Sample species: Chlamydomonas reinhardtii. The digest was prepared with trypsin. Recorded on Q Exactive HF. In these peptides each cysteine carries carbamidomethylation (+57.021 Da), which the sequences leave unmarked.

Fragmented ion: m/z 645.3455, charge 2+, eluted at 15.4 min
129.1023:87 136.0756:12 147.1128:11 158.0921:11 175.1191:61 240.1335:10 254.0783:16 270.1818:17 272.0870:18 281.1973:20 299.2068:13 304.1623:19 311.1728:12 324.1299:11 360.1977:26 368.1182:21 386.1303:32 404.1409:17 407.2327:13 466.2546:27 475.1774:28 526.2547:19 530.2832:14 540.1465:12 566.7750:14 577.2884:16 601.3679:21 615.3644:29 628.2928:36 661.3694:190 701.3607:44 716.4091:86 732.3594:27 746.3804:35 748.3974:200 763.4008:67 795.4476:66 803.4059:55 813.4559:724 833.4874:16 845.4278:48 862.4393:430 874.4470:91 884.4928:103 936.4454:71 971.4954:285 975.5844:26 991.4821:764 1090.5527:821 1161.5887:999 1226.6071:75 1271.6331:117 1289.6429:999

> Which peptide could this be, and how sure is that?
KAVENSPFLER
Reliability: 99%

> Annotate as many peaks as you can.
y1-NH3 158.0921, y1 175.1191, b3-H2O 281.1973, b3 299.2068, y2 304.1623, y5 661.3694, y6 748.3974, y7 862.4393, y8 991.4821, y9 1090.5527, y10 1161.5887

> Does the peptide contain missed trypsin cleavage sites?
1, C-terminal to K1.

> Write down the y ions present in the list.
y1, y2, y5, y6, y7, y8, y9 and y10.

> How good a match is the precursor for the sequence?
Error in ppm: -0.9 (calculated m/z 645.3461).